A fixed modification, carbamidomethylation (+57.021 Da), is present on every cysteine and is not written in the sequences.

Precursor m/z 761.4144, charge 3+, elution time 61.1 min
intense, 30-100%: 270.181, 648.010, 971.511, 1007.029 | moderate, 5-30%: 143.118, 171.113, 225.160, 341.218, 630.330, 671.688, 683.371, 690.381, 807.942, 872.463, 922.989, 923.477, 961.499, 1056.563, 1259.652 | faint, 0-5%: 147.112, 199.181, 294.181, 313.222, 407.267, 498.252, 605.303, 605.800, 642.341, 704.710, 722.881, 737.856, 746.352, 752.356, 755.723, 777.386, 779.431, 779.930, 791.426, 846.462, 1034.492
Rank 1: GIVAPTEGLGKPEEITPADIFK
Reliability: very strong
Modifications: none
Monoisotopic mass: 2281.2206 Da
Bonds covered: 14 of 21
Taxon: Schizosaccharomyces pombe
Observed mass: 2281.221 Da
Residues whose order the peaks leave open: G1-I2, G10-K11, P12-I15, P17-D19
Peak assignments: 147.11 (y1), 294.18 (y2), 407.27 (y3), 690.38 (y6), 791.43 (y7), 1259.65 (y11), 630.33 (y11²⁺), 722.88 (y13²⁺), 779.43 (y14²⁺), 807.94 (y15²⁺), 872.46 (y16²⁺), 922.99 (y17²⁺), 971.51 (y18²⁺), 1007.03 (y19²⁺), 671.69 (y19³⁺), 1056.56 (y20²⁺), 704.71 (y20³⁺), 171.11 (b2), 270.18 (b3), 341.22 (b4), 143.12 (a2), 313.22 (a4), 498.25 (internal-PTEGL), 779.93 (y14²⁺+i)

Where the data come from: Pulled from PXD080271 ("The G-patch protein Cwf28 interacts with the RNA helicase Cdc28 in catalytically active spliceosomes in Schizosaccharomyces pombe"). Source species: Schizosaccharomyces pombe. The sample: strain: h- cwf28-TAP::KanMX4; genotype: Cwf28 C-terminally TAP-tagged; material: tandem affinity purification eluate from cells; treatment: bait: Cwf28-TAP; medium: YE + 5S, 32 °C; extract: tandem affinity purification, tryptic digest. Protease: trypsin. MS instrument: LTQ Orbitrap Elite | fragmentation: HCD.